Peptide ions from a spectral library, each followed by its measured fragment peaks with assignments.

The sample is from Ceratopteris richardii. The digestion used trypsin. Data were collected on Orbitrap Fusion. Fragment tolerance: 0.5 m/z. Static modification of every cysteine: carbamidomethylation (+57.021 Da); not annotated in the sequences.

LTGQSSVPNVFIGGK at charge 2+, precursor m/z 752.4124
521.39,9 [y5]
529.59,8
544.28,9
584.39,8
587.36,11
620.41,9 [y6]
629.82,14
636.81,13
645.49,10
655.35,26 [b7-H2O]
660.22,8
673.40,16 [b7]
689.50,14
692.05,10
695.98,8 [y14++]
707.10,18
708.53,12
710.57,7
717.81,8
719.87,11
734.08,98 [y7]
735.08,28 [y7 isotope]
737.45,8
741.42,14
742.95,46 [precursor-H2O++]
743.90,21
818.43,8
831.50,100 [y8]
832.54,26 [y8 isotope]
847.96,10
912.63,8 [y9-H2O]
914.20,8
930.65,7 [y9]
966.45,11 [b10-NH3]
968.61,15
969.86,12
1017.58,12 [y10]
1086.58,16 [y11-H2O]
1087.67,18
1104.63,8 [y11]
Probability correct: 0.99

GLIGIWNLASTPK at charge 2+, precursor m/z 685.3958
244.33,8 [y2]
332.36,7
341.21,13 [b4]
345.20,10 [y3]
360.89,7
387.27,15
395.25,10
413.27,9
430.07,10
432.22,17 [y4]
454.23,15 [b5]
463.06,11
503.28,9 [y5]
515.35,18 [y9++]
600.45,63 [y11++]
612.45,8
616.28,8 [y6]
620.96,8
627.20,7
640.34,7 [b6]
649.03,8
650.14,15
662.58,9
667.16,63
668.16,66
676.95,12
730.33,20 [y7]
735.21,7
738.41,8
748.53,7
916.51,100 [y8]
917.46,18 [y8 isotope]
920.36,10
938.53,23 [b9]
950.18,9
1025.52,18 [b10]
1029.86,7
1086.53,19 [y10]
1087.50,28
1126.71,11 [b11]
Probability correct: 0.99